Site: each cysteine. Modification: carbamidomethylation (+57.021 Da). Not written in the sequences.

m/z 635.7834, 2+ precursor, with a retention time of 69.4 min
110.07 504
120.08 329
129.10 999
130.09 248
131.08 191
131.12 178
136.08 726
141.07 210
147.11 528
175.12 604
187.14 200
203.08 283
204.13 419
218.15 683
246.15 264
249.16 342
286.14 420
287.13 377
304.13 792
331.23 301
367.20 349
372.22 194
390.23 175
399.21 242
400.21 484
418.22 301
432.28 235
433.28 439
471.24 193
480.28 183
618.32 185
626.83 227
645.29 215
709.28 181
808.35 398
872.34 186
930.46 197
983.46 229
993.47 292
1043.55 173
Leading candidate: GTEDMEQLYGK (secure, 99%)
Formula: C53H83N13O21S; Monoisotopic mass: 1269.5547 Da; Precursor error: -1.9 ppm; Share of listed intensity explained: 30%; Bond coverage: 5 of 10; Protein: tRNA-splicing endonuclease subunit Sen2 (Tsen2, Q6P7W5); Protein's organism: Mus musculus; Order taken from the database: G1-E3, D4-Q7
Assigned peaks: 147.11 (y1+ +K); 204.13 (y2+ +G); 367.20 (y3+ +Y); 480.28 (y4+ +L); 983.46 (y8+); 129.10 (y1-H2O+); 130.09 (y1-NH3+); 141.07 (b2-H2O+); 131.08 (a2+); 136.08 (imm(Y))

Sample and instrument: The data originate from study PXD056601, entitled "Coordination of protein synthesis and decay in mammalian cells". Sample source (organism): Mus musculus. Digestion was done with trypsin. How were the spectra acquired? On Orbitrap Exploris 480, using HCD.